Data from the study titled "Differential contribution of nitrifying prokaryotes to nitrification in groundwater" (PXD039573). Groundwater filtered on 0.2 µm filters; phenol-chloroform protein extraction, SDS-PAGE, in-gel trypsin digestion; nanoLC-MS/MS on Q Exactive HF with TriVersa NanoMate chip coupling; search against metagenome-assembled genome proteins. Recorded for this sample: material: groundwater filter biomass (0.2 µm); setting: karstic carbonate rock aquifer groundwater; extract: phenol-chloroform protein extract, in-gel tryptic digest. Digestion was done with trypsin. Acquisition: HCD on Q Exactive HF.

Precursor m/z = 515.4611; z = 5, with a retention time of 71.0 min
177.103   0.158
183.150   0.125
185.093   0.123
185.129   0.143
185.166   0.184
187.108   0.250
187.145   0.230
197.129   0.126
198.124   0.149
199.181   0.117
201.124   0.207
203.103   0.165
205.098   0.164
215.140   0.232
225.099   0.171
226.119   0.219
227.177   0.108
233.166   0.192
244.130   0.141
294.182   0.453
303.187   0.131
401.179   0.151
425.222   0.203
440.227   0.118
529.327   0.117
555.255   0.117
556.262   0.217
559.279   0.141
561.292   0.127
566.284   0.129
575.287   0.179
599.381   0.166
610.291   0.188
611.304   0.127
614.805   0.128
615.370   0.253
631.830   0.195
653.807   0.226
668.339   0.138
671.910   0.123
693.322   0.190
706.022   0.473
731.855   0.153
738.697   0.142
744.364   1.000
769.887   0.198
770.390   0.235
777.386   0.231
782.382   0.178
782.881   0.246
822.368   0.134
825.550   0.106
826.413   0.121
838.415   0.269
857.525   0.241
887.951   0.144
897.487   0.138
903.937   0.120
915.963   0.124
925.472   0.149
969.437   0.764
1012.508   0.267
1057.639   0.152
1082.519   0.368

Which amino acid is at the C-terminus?
K (lysine).

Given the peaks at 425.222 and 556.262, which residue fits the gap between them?
Spacing 131.040 -> methionine (M), residue mass 131.040.

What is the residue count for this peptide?
23 residues long.

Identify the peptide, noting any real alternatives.
VGSVDERPGITGVSHLFEHMMFK
Confidence in the match: 99%

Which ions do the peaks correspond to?
int. SV	187.108
int. IT-CO	187.145
int. IT-H2O	197.129
int. IT	215.140
int. SH	225.099
b3-H2O	226.119
b3	244.130
y2	294.182
int. DER	401.179
y3	425.222
b9-H2O(2+)	440.227
y4	556.262
y9(2+)	610.291
y10(2+)	653.807
y5	693.322
y18(3+)	706.022
y12(2+)	731.855
y19(3+)	744.364
y20(3+)	777.386
y13(2+)	782.382
y13(2+) 13C	782.881
y6	822.368
y16(2+)	915.963
y7	969.437
y8	1082.519

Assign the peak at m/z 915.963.
The peak at m/z 915.963 is y16(2+): the last 16 residues (PGITGVSHLFEHMMFK), charge 2+.

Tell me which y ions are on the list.
y2, y3, y4, y5, y6, y7, y8, y9, y10, y12, y13, y16, y18, y19 and y20.

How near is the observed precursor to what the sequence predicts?
Calculated m/z 515.4586 implies an error of +4.8 ppm.